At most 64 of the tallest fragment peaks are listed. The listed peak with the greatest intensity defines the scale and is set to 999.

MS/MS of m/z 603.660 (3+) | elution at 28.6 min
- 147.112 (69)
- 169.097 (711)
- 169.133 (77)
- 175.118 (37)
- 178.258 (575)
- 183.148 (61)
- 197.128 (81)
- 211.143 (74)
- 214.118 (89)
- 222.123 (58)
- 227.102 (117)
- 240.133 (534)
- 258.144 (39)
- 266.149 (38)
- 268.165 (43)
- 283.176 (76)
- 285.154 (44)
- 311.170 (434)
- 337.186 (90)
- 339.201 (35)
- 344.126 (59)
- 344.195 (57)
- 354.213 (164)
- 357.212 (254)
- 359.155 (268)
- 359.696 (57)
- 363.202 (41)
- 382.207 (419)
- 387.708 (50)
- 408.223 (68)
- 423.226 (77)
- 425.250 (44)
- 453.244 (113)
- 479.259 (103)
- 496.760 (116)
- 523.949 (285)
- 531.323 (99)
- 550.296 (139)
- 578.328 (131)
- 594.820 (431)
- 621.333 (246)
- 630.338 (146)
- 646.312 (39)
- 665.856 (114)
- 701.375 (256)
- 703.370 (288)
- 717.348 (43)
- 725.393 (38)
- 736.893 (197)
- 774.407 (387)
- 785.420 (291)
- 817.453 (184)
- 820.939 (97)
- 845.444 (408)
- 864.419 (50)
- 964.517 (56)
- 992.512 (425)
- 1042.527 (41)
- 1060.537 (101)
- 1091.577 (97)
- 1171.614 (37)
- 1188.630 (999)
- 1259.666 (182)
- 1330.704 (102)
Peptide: none found
Measured neutral mass: 1807.958 Da

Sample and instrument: The digesting enzyme was trypsin. Instrument used: Orbitrap Fusion Lumos. Fragmentation used: HCD.